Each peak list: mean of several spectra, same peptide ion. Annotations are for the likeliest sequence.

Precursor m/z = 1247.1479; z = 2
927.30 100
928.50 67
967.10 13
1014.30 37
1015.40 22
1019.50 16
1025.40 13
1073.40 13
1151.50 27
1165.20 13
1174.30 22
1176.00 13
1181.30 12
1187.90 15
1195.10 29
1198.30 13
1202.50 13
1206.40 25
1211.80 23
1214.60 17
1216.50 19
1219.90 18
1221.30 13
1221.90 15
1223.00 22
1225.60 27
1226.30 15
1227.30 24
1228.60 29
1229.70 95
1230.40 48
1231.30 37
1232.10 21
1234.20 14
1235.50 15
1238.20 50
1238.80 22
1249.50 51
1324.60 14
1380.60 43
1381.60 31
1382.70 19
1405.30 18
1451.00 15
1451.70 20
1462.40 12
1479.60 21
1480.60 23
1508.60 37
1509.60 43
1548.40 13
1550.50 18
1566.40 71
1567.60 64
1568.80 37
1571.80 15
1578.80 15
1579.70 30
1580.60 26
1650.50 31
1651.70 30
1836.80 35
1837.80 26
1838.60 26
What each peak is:
  927.30 y8
  1014.30 y9
  1015.40 y9 iso1
  1025.40 b11-NH3
  1151.50 y10
  1235.50 y11-NH3
  1238.20 parent-H2O 2+
  1380.60 y13
  1381.60 y13 iso1
  1451.70 y14
  1479.60 b16
  1480.60 b16 iso1
  1508.60 y15
  1509.60 y15 iso1
  1579.70 y16
  1580.60 y16 iso1
  1650.50 y17
  1651.70 y17 iso1
  1836.80 y18
  1837.80 y18 iso1
Rank 1: AGQTVTVWAAGAGATHSPPSTLVWK (almost certain)
Formula: C113H173N31O33
Calculated mass: 2492.2812 Da
Cleavages seen: 9 of 24
Stretches of unproven order: A1-V7, G13-T15, P18-K25

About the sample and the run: The material is from Rattus norvegicus. Fragmentation method: CID. Expect fragment mass errors of up to 0.5 m/z.